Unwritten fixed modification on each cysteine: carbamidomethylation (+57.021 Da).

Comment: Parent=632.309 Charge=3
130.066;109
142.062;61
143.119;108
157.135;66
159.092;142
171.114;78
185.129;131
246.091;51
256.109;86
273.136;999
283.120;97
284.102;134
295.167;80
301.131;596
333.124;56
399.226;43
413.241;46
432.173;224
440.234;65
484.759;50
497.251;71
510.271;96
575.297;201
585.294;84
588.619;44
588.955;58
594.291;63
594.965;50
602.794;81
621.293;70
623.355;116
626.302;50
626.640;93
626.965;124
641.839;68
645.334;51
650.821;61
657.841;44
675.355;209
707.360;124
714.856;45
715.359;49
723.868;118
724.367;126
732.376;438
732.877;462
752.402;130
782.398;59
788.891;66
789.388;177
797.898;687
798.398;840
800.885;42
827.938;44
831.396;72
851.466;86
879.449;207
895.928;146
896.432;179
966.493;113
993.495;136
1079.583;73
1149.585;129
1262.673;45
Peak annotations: y2 295.167, y5 645.334, y6 782.398, y7 879.449, y7++ 440.234, y8 993.495, y8++ 497.251, y10 1149.585, y10++ 575.297, y11 1262.673, y12++ 675.355, y13++ 732.376, y14++ 797.898, y15+++ 594.291, b2 301.131, b3 432.173, b14++ 800.885, y13-NH3++ 723.868, y14-H2O++ 788.891, y14-NH3++ 789.388, b2-H2O 283.120, b2-NH3 284.102, a2 273.136, parent-H2O+++ 626.302, internal-LG-CO 143.119, internal-LG 171.114, internal-MN 246.091, internal-MNS 333.124, internal-PHVNH 585.294, Imm-W 159.092, parent-H2O+++ isotope 626.640, y13-NH3++ isotope 724.367, y13++ isotope 732.877, y14++ isotope 798.398
Assignment: NWMNSLGVNPHVNHLY
Reliability: firm
Modifications: none; Molecular formula: C85H123N25O23S; Calculated mass: 1893.8944 Da; Bond coverage: 11 of 15; Organism: Homo sapiens; Observed mass: 1893.905 Da; Stretches of unproven order: G7-V8, V12-H14, L15-Y16

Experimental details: Sample organism: Homo sapiens. Fragmentation | HCD.